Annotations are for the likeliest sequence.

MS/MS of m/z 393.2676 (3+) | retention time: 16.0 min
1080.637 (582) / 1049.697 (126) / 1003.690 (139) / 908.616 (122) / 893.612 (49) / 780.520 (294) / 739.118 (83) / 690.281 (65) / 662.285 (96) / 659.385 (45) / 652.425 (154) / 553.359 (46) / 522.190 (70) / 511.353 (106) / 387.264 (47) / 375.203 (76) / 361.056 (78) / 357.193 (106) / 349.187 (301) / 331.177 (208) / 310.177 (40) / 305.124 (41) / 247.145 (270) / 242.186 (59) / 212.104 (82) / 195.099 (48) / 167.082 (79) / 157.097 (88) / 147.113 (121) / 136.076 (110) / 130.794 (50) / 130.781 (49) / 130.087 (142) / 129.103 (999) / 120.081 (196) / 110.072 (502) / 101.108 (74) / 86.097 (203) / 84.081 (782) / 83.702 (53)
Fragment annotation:
y1 +K	147.11
y4 +IRH	553.36
y5 +V	652.43
y6 +K	780.52
y7 +K	908.62
y8++ +L	511.35
b2 +GV	157.10
y1-NH3	130.09
a2	129.10
a3	242.19
precursor-H2O+++	387.26
immonium K-NH3	84.08
immonium L/I	86.10
immonium K	101.11
immonium H	110.07
Candidate peptides: {"GVLKKVIRHK": "99%"}
Modified residues: none
Molecular formula: C54H100N18O11
Monoisotopic mass: 1176.7819 Da
Share of listed intensity explained: 55%
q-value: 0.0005
Organism: Homo sapiens
Order taken from the database: G1-V2, I7-H9

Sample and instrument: The sample comes from Homo sapiens. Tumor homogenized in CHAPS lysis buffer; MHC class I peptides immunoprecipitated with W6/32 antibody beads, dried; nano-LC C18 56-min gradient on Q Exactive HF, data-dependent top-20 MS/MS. Sample details: material: ovarian tumor tissue; clinical group: high-grade serous ovarian carcinoma; extract: MHC class I immunoprecipitated peptides (W6/32). The peptides were measured without protease digestion. Acquisition was done on Q Exactive HF.